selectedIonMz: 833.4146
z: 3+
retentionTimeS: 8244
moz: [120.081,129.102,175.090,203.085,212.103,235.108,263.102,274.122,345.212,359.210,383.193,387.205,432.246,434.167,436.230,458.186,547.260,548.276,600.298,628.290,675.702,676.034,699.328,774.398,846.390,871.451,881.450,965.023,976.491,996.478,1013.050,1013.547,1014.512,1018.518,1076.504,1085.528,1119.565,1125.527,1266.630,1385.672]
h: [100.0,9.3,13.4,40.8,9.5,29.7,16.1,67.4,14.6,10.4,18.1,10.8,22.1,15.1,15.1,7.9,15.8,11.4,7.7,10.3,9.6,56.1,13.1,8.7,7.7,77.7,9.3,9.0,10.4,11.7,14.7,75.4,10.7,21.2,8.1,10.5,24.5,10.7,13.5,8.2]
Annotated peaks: 120.081: imm(F), 129.102: y1-H2O, 175.090: a2, 203.085: b2, 212.103: int(PN), 274.122: b3, 345.212: y3, 359.210: a4, 387.205: b4, 432.246: y4, 436.230: y8++, 458.186: int(PSSGE), 774.398: y7, 871.451: y8, 996.478: b11-H2O, 1018.518: y9, 1085.528: b12, 1119.565: y10, 1266.630: y11
Best candidate: AMALPSSGEGLAFFTFPNIDSPTK
Conf.: 0.99
PTMs: none
Theoretical neutral mass: 2497.2199 Da
Bonds covered: 11 of 23
Source protein: Heme oxygenase 1 (Hmox1, P14901)
Position in protein: 154-177
Taxon: Mus musculus
Precursor neutral mass: 2497.222 Da
Order not shown by the fragments: A1-M2, P5-A12, N18-D20, P22-K24

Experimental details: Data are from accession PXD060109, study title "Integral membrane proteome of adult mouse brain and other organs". The biological material was derived from Mus musculus. Experimental condition: genotype: wild type; material: spleen; extract: integral membrane fraction (carbonate-extracted); time: adult. Proteins were subjected to digestion with trypsin.